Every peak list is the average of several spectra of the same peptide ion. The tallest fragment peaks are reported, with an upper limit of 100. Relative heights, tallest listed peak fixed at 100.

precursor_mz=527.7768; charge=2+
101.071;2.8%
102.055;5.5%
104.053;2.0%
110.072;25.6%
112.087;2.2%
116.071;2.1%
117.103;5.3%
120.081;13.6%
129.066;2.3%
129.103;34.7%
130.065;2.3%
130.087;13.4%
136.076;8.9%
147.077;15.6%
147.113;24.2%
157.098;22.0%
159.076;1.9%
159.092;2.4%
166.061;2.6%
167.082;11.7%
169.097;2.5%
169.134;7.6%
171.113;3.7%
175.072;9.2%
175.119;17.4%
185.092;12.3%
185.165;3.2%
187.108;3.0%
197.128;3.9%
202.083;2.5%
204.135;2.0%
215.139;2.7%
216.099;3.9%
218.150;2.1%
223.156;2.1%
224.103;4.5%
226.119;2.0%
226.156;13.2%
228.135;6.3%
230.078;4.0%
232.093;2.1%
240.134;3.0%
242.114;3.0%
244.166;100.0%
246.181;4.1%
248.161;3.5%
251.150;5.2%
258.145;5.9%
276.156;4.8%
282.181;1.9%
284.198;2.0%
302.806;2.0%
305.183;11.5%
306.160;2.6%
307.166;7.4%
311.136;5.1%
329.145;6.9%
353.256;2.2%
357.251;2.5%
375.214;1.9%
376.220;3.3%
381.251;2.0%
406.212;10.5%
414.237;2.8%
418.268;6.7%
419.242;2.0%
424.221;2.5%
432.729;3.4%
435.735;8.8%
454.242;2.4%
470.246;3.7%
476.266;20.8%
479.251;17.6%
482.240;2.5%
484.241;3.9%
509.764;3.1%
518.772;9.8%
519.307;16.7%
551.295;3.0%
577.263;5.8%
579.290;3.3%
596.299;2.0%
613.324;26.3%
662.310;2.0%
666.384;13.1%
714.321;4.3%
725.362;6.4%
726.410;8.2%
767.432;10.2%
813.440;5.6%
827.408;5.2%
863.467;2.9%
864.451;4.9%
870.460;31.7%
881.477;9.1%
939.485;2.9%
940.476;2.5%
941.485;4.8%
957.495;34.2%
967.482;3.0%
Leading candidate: PSGSLHGLMR (99%)
PTMs: none; Calculated monoisotopic mass: 1053.5389 Da; Share of listed intensity explained: 40%; Cleavages seen: 9 of 9; Order taken from the database: none
Fragment assignments:
175.119,y1
306.160,y2
419.242,y3
476.266,y4
613.324,y5
307.166,y5^2
726.410,y6
813.440,y7
870.460,y8
435.735,y8^2
957.495,y9
479.251,y9^2
185.092,b2
242.114,b3
329.145,b4
579.290,b6
596.299,y5-NH3
939.485,y9-H2O
940.476,y9-NH3
470.246,y9-H2O^2
167.082,b2-H2O
224.103,b3-H2O
311.136,b4-H2O
424.221,b5-H2O
157.098,a2
551.295,a6
518.772,precursor-H2O^2
232.093,internal SGS
240.134,internal GSL-H2O
258.145,internal GSL
104.053,imm M
110.072,imm H
112.087,imm R-NH3

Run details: The sample derives from Escherichia coli. Fragmentation technique: HCD.